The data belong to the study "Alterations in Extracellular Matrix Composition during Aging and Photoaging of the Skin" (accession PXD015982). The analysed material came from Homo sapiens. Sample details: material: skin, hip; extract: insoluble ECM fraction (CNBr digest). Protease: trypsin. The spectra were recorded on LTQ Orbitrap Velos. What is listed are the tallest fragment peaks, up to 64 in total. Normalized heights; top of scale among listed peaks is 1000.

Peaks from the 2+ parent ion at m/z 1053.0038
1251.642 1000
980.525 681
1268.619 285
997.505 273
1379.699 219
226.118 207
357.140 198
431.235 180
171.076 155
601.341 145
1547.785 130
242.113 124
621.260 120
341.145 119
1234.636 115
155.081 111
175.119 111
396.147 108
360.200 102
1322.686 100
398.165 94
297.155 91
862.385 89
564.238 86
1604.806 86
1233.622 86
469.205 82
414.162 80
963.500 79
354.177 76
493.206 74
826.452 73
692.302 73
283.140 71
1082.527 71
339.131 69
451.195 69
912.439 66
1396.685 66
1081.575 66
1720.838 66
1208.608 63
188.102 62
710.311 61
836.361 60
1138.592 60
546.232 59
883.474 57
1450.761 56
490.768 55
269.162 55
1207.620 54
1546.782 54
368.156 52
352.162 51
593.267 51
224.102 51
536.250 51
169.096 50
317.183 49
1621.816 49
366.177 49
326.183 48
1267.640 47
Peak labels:
y13 1251.642
y10 980.525
y15 1379.699
internal-PQ 226.118
internal-P(ox)GAD 357.140
y4 431.235
internal-P(ox)G 171.076
y6 601.341
y17 1547.785
internal-P(ox)GA 242.113
internal-ADGP 341.145
internal-GP 155.081
y1 175.119
y3 360.200
y14 1322.686
internal-PAGA 297.155
y18 1604.806
y13-H2O 1233.622
internal-P(ox)GADG 414.162
y10-NH3 963.500
y8 826.452
internal-GPQ 283.140
y11 1081.575
b11-H2O 836.361
y12 1138.592
y9 883.474
b5-H2O 368.156
internal-PA 169.096
Proposed peptide: GSP(ox)GADGPAGAP(ox)GTPGPQGIAGQR
Reliability: about even
Competing matches: none